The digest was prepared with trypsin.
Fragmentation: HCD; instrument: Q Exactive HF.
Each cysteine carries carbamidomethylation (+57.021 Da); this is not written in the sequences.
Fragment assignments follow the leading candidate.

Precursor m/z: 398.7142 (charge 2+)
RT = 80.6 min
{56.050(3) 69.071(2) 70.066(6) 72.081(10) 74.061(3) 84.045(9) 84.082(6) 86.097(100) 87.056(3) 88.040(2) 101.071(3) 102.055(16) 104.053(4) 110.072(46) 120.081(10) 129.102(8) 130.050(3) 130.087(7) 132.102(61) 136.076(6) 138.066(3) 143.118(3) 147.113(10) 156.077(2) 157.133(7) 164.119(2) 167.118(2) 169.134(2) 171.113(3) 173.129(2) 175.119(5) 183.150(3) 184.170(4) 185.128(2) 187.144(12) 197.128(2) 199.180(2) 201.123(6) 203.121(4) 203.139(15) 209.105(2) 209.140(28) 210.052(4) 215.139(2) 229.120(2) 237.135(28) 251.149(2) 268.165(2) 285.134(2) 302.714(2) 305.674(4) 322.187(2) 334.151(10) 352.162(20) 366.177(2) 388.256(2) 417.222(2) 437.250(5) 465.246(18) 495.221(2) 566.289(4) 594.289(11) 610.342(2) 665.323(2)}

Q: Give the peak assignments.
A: 72.081: V immonium; 84.045: E-H2O immonium; 86.097: L/I immonium; 88.040: D immonium; 102.055: E immonium; 110.072: H immonium; 132.102: y1; 185.128: y2-H2O; 201.123: internal-DL-CO; 203.139: y2; 209.140: a2; 229.120: internal-DL; 237.135: b2; 334.151: b3-H2O; 352.162: b3; 437.250: a4; 465.246: b4; 594.289: b5; 665.323: b6

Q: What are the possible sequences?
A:
1. HVDLEAL (0.98)

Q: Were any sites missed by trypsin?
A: None.

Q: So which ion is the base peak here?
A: m/z 86.097 is L/I immonium: the immonium ion of leucine or isoleucine.

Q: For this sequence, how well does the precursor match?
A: That is an error of +1.5 ppm, since the calculated m/z is 398.7136.